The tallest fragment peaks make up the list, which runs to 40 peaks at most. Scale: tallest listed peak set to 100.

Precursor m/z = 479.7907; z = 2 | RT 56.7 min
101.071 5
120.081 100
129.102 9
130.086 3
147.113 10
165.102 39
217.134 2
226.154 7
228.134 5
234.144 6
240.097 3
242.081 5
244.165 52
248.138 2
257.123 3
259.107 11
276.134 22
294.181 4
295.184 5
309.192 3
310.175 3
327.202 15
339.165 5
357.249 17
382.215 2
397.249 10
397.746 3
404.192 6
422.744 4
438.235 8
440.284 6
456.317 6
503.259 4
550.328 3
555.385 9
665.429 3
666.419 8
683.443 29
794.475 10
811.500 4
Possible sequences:
#1 FQQVVLPK	0.99
Mods: none; Chemical formula: C46H75N11O11; Calculated mass: 957.5648 Da; Cleavage: one end was not made by the enzyme
Labelled peaks: imm Q at 101.071 | imm F at 120.081 | y1-18 at 129.102 | y1-17 at 130.086 | y1 at 147.113 | y2-18 at 226.154 | int. QV at 228.134 | y2 at 244.165 | a2 at 248.138 | int. QQ at 257.123 | b2-17 at 259.107 | b2 at 276.134 | int. QVV at 327.202 | y3 at 357.249 | y7-17^2 at 397.746 | b3 at 404.192 | int. QVVL at 440.284 | y4 at 456.317 | b4 at 503.259 | y5 at 555.385 | y6-17 at 666.419 | y6 at 683.443 | y7-17 at 794.475 | y7 at 811.500

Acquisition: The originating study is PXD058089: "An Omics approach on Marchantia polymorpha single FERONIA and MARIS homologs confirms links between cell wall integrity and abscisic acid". The sample was sourced from Marchantia polymorpha. Recorded for this sample: run type: fraction series; material: thallus with rhizoids; pooled conditions: Tak-1, Tak-2, Mpfer-1, Mpmri-1; extract: strong cation exchange fractionation; fraction: SCX fraction 6. Proteins were cut into peptides with trypsin. Instrument: Q Exactive Plus, HCD.